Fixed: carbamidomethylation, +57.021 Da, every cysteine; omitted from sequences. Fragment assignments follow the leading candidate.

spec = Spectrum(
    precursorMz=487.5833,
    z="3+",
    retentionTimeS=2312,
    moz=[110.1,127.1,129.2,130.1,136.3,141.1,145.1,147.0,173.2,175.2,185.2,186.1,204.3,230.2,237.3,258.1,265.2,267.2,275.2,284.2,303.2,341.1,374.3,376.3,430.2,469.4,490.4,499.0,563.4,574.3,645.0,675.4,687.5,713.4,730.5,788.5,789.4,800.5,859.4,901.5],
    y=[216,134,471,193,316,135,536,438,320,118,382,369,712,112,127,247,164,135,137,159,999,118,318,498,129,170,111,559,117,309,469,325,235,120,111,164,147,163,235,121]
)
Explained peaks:
immonium H 110.1
y1-H2O 129.2
immonium Y 136.3
a2 145.1
y1 147.0
b2 173.2
y2 275.2
y3 376.3
b7^2 or y7^2 430.2
y8^2 499.0
y9^2 563.4
y10^2 645.0
y6-NH3 or b6-H2O 713.4
y6 730.5
y7 or b7 859.4
ID: ATYEHEQLITQK (0.50) / ATYEHEQIITQK (0.50)
Neutral mass: 1459.728 Da

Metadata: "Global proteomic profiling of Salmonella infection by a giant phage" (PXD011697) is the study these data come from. Recorded for this sample: organism: Salmonella enterica serovar Typhimurium; material: cells; medium: M9CA medium with glucose. For digestion, trypsin was used. Mass spectrometer: Orbitrap Fusion Lumos. The fragment scans are low resolution (about ±0.5 m/z).